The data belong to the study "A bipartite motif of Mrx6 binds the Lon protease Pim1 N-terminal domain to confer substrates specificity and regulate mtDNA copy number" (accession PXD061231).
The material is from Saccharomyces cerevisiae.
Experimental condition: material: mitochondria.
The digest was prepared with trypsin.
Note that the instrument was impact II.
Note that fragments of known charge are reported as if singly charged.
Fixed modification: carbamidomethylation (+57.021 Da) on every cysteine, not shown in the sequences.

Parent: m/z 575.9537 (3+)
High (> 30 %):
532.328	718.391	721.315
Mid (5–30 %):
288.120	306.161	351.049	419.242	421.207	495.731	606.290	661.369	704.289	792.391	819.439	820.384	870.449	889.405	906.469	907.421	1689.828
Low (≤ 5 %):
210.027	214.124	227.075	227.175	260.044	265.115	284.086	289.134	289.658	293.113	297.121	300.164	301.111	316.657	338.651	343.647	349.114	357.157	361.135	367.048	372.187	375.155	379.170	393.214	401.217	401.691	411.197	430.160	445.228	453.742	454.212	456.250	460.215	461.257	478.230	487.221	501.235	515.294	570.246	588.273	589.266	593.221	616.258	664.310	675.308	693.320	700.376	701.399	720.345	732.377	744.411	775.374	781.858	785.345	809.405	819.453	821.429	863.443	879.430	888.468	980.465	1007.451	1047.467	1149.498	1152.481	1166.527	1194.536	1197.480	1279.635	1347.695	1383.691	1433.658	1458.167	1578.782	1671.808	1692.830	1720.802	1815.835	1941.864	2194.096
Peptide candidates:
- KYEGQDVSTGEIIMR (very strong)
Modifications: none | Formula: C73H120N20O26S | Mass error: -0.6 ppm | Share of listed intensity explained: 71% | Source protein: Large ribosomal subunit protein bL27m (MRP7, P12687) | Location: 51-65 | Protein's organism: Saccharomyces cerevisiae
Interpreted peaks:
| m/z | ion |
|---|---|
| 227.175 | int. II |
| 288.120 | int. TGE |
| 289.134 | y2-17 |
| 293.113 | int. YE |
| 306.161 | y2 |
| 393.214 | a3 |
| 401.217 | y7-18^2 |
| 401.691 | b7-18^2 |
| 419.242 | y3 |
| 421.207 | b3 |
| 430.160 | int. EGQD |
| 445.228 | y8-17^2 |
| 453.742 | y8^2 |
| 454.212 | b8^2 |
| 460.215 | b4-18 |
| 478.230 | b4 |
| 495.731 | b9-18^2 |
| 515.294 | y4-17 |
| 532.328 | y4 |
| 588.273 | b5-18 |
| 589.266 | b5-17 |
| 606.290 | b5 |
| 661.369 | y5 |
| 693.320 | a6 |
| 700.376 | y6-18 |
| 704.289 | b6-17 |
| 718.391 | y6 |
| 721.315 | b6 |
| 792.391 | a7 |
| 819.439 | y7 |
| 820.384 | b7 |
| 888.468 | y8-18 |
| 889.405 | b8-18 |
| 906.469 | y8 |
| 907.421 | b8 |
| 1047.467 | b10-18 |
| 1166.527 | a11 |
| 1194.536 | b11 |